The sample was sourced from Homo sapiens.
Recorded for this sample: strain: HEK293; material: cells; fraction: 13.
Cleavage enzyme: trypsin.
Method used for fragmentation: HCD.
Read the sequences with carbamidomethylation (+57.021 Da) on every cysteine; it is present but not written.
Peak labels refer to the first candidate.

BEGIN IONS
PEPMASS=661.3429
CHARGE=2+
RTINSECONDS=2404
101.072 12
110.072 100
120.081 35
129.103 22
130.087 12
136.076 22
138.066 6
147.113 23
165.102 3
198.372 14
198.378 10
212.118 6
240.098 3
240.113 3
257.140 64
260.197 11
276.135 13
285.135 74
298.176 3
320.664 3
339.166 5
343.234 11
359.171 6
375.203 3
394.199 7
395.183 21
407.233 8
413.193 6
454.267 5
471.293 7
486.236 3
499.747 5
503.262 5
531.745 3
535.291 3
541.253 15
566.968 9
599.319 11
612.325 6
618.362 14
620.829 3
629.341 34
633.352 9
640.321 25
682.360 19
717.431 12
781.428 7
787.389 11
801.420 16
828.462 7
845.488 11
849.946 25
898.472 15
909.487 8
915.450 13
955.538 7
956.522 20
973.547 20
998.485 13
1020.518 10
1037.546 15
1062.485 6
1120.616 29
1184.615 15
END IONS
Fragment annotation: 101.072 = imm. Q, 110.072 = imm. H, 120.081 = imm. F, 129.103 = y1-H2O, 130.087 = y1-NH3, 147.113 = y1, 257.140 = a2, 260.197 = y2, 276.135 = FQ internal, 285.135 = b2, 320.664 = b5^2, 343.234 = y3-CH4SO, 375.203 = QVF internal, 394.199 = b6^2, 395.183 = b3-H2O, 407.233 = y3, 413.193 = b3, 471.293 = y4-CH4SO, 503.262 = FQQV internal, 531.745 = b8^2, 535.291 = y4, 541.253 = b4, 612.325 = a5, 618.362 = y5-CH4SO, 629.341 = prec-CH4SO^2, 640.321 = b5, 682.360 = y5, 717.431 = y6-CH4SO, 781.428 = y6, 787.389 = b6, 845.488 = y7-CH4SO, 909.487 = y7, 915.450 = b7, 973.547 = y8-CH4SO, 998.485 = b8-CH4SO, 1020.518 = y8-NH3, 1037.546 = y8, 1062.485 = b8, 1120.616 = y9-CH4SO, 1184.615 = y9
Top candidate: HFQQVFQM[+15.9949]LK (prob. 0.99)
Chemical formula: C61H92N16O15S | Precursor mass error: +4.8 ppm | Intensity explained: 77% | Cleavages seen: 9 of 9 | Protein match: Probable arginine--tRNA ligase, mitochondrial (RARS2, Q5T160) | Residues: 353-362 | Observed mass: 1320.671 Da